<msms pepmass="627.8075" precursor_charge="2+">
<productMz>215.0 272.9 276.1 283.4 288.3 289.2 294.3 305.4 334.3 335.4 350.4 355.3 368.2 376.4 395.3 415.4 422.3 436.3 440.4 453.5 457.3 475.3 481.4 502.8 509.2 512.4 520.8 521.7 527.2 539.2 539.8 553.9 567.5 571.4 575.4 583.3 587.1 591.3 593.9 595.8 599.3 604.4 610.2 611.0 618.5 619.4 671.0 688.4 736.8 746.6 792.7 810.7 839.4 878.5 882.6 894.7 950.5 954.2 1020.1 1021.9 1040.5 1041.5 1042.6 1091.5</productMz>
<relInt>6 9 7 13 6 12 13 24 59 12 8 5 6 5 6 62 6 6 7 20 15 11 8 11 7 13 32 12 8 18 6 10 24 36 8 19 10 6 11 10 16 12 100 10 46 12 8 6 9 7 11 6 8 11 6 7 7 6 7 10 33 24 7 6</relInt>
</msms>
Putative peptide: ITSAMEM(+15.99)VAASK
Certainty: tentative
Not ruled out: ITSAM(+15.99)EMVAASK (tentative)
Measured neutral mass: 1253.600 Da
Annotation for the leading candidate: 215.0 [b2]; 288.3 [y3-NH3]; 355.3 [b4-H2O]; 457.3 [y5-H2O]; 475.3 [y5]; 520.8 [y10++]; 571.4 [y11++]; 604.4 [y6-H2O]; 618.5 [prec-H2O++]; 882.6 [y8]; 950.5 [b9]; 1040.5 [y10]; 1041.5 [y10 isotope]

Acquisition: Digestion protease: trypsin. Expect fragment mass errors of up to 0.5 m/z.